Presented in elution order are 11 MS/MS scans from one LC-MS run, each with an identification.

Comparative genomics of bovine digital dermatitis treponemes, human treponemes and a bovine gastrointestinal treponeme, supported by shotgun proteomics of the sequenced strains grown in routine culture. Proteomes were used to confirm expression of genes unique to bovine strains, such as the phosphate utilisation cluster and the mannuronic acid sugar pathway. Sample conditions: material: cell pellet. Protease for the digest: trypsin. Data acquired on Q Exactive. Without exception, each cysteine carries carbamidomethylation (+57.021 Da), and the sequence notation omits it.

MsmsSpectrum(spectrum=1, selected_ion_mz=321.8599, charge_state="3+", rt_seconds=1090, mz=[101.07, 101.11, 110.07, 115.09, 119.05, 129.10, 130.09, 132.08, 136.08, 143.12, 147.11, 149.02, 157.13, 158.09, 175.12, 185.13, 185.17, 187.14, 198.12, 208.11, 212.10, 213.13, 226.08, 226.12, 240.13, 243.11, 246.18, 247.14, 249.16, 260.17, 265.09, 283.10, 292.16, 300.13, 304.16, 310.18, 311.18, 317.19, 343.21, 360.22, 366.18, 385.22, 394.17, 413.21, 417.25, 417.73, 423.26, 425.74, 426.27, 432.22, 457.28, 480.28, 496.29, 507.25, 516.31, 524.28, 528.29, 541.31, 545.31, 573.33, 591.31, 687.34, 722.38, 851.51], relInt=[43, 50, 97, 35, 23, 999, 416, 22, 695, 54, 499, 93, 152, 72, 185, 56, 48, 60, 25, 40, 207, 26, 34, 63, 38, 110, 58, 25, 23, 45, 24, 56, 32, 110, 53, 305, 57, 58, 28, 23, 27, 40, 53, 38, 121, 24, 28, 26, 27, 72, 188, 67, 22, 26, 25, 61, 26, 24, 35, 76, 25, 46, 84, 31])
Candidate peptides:
1) IKNQGLYK: secure, 99%
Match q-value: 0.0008
Residues whose order the peaks leave open: N3-Q4
Explained peaks: 101.07 (Imm-Q), 101.11 (Imm-K), 129.10 (y1-18), 130.09 (y1-17), 136.08 (Imm-Y), 147.11 (y1), 292.16 (y2-18), 300.13 (internal NQG), 310.18 (y2), 413.21 (internal NQGL), 423.26 (y3), 425.74 (y7^2+), 480.28 (y4), 524.28 (b5-17), 541.31 (b5), 591.31 (y5-17), 722.38 (y6)

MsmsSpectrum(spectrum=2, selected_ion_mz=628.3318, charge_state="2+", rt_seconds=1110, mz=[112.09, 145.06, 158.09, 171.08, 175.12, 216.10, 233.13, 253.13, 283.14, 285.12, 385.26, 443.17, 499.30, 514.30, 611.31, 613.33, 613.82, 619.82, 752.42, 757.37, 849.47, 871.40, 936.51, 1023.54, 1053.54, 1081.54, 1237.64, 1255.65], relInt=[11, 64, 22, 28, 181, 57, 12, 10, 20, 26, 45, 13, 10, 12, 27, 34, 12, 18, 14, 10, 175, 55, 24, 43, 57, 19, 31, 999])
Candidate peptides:
1) SGASSPNRNPLR: probable, 90%
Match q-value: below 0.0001
Residues whose order the peaks leave open: S1-G2, S4-R8, P10-L11
Explained peaks: 112.09 (Imm-R-17), 145.06 (b2), 158.09 (y1-17), 175.12 (y1), 216.10 (b3), 285.12 (b4-18), 385.26 (y3), 499.30 (y4), 619.82 (p-17^2+), 752.42 (y6-17), 757.37 (b8), 849.47 (y7-17), 871.40 (b9), 936.51 (y8-17), 1023.54 (y9-17), 1053.54 (a11), 1081.54 (b11), 1255.65 (p)

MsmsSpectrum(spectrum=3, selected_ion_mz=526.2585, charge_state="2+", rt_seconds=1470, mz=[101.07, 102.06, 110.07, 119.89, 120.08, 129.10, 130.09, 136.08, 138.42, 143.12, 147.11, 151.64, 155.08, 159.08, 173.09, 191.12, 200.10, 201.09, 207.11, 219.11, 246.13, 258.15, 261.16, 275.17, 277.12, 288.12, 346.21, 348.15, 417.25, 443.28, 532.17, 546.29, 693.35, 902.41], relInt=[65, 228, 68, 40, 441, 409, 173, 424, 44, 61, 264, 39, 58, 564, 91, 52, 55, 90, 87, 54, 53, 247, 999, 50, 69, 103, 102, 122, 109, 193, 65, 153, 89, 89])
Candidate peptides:
1) SAEAFEAAQK: secure, 99%
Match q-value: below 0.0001
Residues whose order the peaks leave open: S1-A2
Explained peaks: 101.07 (Imm-Q), 102.06 (Imm-E), 120.08 (Imm-F), 129.10 (y1-18), 130.09 (y1-17), 147.11 (y1), 159.08 (b2), 258.15 (y2-17), 275.17 (y2), 288.12 (b3), 346.21 (y3), 348.15 (internal EAF), 417.25 (y4), 546.29 (y5), 693.35 (y6)

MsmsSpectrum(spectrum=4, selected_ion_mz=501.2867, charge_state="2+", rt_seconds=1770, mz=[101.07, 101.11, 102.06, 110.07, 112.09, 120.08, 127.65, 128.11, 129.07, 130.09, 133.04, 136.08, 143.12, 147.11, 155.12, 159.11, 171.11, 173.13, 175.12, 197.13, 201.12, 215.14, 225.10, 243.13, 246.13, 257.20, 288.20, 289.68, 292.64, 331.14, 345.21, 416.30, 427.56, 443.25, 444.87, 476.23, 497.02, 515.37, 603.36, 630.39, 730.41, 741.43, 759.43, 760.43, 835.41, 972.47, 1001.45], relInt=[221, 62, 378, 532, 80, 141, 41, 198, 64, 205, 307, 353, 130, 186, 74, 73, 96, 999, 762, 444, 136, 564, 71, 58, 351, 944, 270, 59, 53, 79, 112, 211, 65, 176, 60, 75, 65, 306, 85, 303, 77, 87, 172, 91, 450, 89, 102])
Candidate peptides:
1) ELEDVKIR: secure, 99%
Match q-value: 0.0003
Residues whose order the peaks leave open: E1-L2
Explained peaks: 101.11 (Imm-K), 102.06 (a1), 112.09 (Imm-R-17), 175.12 (y1), 215.14 (a2), 243.13 (b2), 288.20 (y2), 416.30 (y3), 515.37 (y4), 630.39 (y5), 741.43 (y6-18), 759.43 (y6)

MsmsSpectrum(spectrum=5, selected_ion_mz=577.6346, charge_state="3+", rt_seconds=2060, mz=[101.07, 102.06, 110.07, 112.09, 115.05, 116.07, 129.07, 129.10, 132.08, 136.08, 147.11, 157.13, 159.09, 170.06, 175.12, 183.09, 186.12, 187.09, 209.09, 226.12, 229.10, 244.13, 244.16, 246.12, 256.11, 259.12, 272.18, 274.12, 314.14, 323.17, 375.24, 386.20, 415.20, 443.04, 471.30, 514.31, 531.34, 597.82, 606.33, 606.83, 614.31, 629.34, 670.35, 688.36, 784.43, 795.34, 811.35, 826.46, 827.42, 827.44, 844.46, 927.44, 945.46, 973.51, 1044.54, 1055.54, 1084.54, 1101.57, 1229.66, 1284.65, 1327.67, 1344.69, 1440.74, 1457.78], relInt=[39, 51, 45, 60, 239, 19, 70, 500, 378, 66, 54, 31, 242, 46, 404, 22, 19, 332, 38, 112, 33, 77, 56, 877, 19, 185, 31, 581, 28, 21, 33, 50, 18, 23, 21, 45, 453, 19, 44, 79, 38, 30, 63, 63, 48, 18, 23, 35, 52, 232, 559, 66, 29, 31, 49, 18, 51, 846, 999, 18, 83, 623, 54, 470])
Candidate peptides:
1) SWLDKGAEPTDTVRR: probable, 95%
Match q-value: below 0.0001
Residues whose order the peaks leave open: S1-W2, P9-D11, T12-R14
Explained peaks: 101.07 (internal GA-28), 102.06 (Imm-E), 112.09 (Imm-R-17), 129.07 (internal GA), 159.09 (Imm-W), 175.12 (y1), 186.12 (internal KG), 244.13 (internal DK), 246.12 (a2), 256.11 (b2-18), 274.12 (b2), 314.14 (internal PTD), 386.20 (internal KGAE), 415.20 (internal WLD), 514.31 (y4-17), 531.34 (y4), 606.33 (y11-18^2+), 606.83 (y11-17^2+), 629.34 (y5-17), 670.35 (internal PTDTVR), 826.46 (y7-18), 827.44 (y7-17), 844.46 (y7), 973.51 (y8), 1044.54 (y9), 1084.54 (y10-17), 1101.57 (y10), 1229.66 (y11), 1327.67 (y12-17), 1344.69 (y12), 1440.74 (y13-17), 1457.78 (y13)

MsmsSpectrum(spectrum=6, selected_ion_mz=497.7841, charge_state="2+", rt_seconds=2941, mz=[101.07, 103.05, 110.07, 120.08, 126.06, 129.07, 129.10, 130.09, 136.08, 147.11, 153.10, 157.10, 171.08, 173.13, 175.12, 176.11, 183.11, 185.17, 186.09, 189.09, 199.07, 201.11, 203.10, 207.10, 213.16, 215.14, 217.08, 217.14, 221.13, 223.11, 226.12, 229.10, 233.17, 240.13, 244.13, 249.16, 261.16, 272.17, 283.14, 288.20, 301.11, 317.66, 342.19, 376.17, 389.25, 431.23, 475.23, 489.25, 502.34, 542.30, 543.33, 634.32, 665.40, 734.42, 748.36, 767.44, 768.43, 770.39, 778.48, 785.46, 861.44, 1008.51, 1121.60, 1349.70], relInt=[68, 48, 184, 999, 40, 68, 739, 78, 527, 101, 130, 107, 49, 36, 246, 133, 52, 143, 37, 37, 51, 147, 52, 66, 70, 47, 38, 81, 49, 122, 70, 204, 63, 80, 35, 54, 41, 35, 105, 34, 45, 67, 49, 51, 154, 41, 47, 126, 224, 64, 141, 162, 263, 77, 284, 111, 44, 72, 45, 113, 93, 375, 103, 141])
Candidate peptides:
1) ESIYLTLR: secure, 99%
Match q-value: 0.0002
Residues whose order the peaks leave open: E1-S2
Explained peaks: 136.08 (Imm-Y), 175.12 (y1), 189.09 (a2), 199.07 (b2-18), 217.08 (b2), 288.20 (y2), 389.25 (y3), 502.34 (y4), 665.40 (y5), 778.48 (y6)
Another precursor seems to contribute: VGAGDKIPMIFLNHGQHR, charge 4, m/z 498.27; its peaks: 157.10 (b2), 634.32 (y5), 748.36 (y6), 861.44 (y7), 1008.51 (y8), 1121.60 (y9)

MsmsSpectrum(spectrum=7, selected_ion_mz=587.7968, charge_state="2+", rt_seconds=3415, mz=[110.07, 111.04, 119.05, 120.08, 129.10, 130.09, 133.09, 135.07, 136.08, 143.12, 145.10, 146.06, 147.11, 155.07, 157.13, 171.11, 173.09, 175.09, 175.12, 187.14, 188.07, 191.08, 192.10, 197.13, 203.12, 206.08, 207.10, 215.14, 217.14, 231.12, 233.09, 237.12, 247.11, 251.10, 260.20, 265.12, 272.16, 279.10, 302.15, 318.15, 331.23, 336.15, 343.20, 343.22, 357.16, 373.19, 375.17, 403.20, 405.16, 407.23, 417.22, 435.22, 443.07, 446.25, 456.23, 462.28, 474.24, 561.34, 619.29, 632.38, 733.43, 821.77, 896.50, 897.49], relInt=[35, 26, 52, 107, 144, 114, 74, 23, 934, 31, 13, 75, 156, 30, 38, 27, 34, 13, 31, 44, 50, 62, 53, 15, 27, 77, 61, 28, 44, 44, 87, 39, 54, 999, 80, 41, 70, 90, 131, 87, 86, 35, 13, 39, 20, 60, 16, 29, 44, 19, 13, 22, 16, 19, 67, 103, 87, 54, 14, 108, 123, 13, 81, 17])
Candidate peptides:
1) DYYTAVMAIK: secure, 99%
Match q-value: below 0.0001
Residues whose order the peaks leave open: D1-Y2
Explained peaks: 129.10 (y1-18), 130.09 (y1-17), 136.08 (Imm-Y), 143.12 (internal AV-28), 145.10 (internal TA-28), 147.11 (y1), 171.11 (internal AV), 173.09 (internal TA), 203.12 (internal VM-28), 231.12 (internal VM), 237.12 (internal YT-28), 247.11 (internal YT-18), 251.10 (a2), 260.20 (y2), 265.12 (internal YT), 272.16 (internal TAV), 279.10 (b2), 302.15 (internal AVM), 318.15 (internal YTA-18), 331.23 (y3), 336.15 (internal YTA), 373.19 (internal AVMA), 403.20 (internal TAVM), 435.22 (internal YTAV), 462.28 (y4), 561.34 (y5), 632.38 (y6), 733.43 (y7), 896.50 (y8)

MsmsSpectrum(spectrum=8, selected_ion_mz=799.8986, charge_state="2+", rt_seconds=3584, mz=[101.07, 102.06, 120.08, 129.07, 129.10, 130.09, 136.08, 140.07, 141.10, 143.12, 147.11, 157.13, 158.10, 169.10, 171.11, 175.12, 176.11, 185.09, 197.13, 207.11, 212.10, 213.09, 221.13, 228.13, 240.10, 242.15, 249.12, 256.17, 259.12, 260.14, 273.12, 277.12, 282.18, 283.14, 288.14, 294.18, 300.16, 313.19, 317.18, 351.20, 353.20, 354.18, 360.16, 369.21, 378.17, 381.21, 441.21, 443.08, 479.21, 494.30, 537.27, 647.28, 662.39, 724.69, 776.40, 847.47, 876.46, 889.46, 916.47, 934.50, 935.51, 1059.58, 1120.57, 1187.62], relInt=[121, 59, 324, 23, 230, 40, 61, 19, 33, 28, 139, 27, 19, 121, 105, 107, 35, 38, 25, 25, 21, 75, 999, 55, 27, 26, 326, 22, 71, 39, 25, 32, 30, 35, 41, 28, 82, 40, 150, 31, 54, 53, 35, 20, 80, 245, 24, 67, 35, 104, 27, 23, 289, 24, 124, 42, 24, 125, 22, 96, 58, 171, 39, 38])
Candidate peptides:
1) TFETWSANPAISFK: secure, 99%
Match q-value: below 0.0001
Residues whose order the peaks leave open: T1-F2, A7-N8, P9-A10
Explained peaks: 102.06 (Imm-E), 120.08 (Imm-F), 129.10 (y1-18), 130.09 (y1-17), 141.10 (internal PA-28), 147.11 (y1), 169.10 (internal PA), 212.10 (internal NP), 221.13 (a2), 249.12 (b2), 260.14 (internal TW-28), 273.12 (internal SAN), 277.12 (internal FE), 282.18 (internal PAI), 283.14 (internal ANP), 288.14 (internal TW), 294.18 (y2), 354.18 (internal ANPA), 360.16 (b3-18), 369.21 (internal PAIS), 378.17 (b3), 381.21 (y3), 479.21 (b4), 494.30 (y4), 647.28 (b5-18), 662.39 (y6), 847.47 (y8), 934.50 (y9), 1120.57 (y10)

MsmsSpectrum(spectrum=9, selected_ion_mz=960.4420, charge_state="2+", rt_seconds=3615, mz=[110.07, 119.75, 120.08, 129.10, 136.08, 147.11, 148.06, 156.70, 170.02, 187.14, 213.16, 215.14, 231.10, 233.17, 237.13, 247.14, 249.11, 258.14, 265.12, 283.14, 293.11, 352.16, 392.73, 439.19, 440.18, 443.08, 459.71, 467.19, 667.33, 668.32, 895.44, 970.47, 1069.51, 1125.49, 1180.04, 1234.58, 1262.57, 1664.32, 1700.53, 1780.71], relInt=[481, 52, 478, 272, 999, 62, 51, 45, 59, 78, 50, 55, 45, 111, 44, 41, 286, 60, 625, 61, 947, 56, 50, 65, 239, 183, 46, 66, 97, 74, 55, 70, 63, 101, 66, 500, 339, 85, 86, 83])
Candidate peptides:
1) YEFLDKVDDHVFYTE: secure, 99%
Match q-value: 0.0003
Residues whose order the peaks leave open: Y1-E2, L4-V7, D8-H10, V11-Y13
Explained peaks: 110.07 (Imm-H), 120.08 (Imm-F), 136.08 (Imm-Y), 148.06 (y1), 231.10 (y2-18), 247.14 (internal VF), 249.11 (y2), 265.12 (a2), 293.11 (b2), 352.16 (internal DHV), 440.18 (b3), 467.19 (internal VDDH), 895.44 (b7), 1234.58 (y10-18), 1262.57 (b10)

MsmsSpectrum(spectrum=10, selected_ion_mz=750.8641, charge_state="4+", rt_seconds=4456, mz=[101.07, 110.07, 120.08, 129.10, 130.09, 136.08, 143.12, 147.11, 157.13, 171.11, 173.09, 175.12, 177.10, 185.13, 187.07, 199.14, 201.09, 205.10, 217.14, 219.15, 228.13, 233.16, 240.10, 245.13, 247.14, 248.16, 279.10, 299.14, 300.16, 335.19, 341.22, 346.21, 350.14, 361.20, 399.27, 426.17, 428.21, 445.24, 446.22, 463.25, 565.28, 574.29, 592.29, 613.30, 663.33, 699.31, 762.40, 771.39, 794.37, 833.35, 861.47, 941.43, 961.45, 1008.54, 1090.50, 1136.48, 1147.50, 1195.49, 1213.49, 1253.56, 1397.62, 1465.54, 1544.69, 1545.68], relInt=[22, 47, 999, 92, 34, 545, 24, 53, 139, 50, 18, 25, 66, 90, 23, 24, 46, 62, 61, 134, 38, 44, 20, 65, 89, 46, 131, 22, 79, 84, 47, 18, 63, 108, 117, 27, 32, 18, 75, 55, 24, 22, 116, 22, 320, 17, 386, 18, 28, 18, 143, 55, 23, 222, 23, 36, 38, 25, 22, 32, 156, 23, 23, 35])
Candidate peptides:
1) LADLEAHPENYSGFYDAVFVVAEQSTK: secure, 99%
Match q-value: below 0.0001
Residues whose order the peaks leave open: L1-A2, L4-N10, S12-G13, Y15-V18
Explained peaks: 101.07 (Imm-Q), 110.07 (Imm-H), 120.08 (Imm-F), 129.10 (y1-18), 130.09 (y1-17), 136.08 (Imm-Y), 143.12 (internal AV-28), 147.11 (y1), 157.13 (a2), 171.11 (internal AV), 173.09 (internal EA-28), 185.13 (b2), 187.07 (internal AD), 199.14 (internal VV), 201.09 (internal EA), 219.15 (internal VF-28), 247.14 (internal VF), 248.16 (y2), 279.10 (internal YD), 300.16 (b3), 335.19 (y3), 346.21 (internal VFV), 350.14 (internal YDA), 426.17 (internal FYD), 428.21 (internal VAEQ), 445.24 (y4-18), 446.22 (y4-17), 463.25 (y4), 574.29 (y5-18), 592.29 (y5), 663.33 (y6), 699.31 (b13^2+), 762.40 (y7), 861.47 (y8), 1008.54 (y9), 1090.50 (b10), 1253.56 (b11), 1397.62 (b13), 1544.69 (b14), 1545.68 (b14 13C)

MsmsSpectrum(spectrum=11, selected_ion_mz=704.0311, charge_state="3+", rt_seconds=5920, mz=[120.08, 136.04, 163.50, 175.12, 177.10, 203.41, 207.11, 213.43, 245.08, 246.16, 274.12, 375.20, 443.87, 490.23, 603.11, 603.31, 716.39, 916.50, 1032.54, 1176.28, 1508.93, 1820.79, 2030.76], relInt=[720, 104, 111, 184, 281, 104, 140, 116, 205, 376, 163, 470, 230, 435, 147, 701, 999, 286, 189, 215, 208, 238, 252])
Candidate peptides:
1) GFSFAIVDEIDSILIDEAR: probable, 90%
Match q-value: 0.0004
Residues whose order the peaks leave open: G1-I13
Explained peaks: 120.08 (Imm-F), 175.12 (y1), 177.10 (a2), 245.08 (internal DE), 246.16 (y2), 274.12 (b3-18), 375.20 (y3), 490.23 (y4), 603.31 (y5), 716.39 (y6)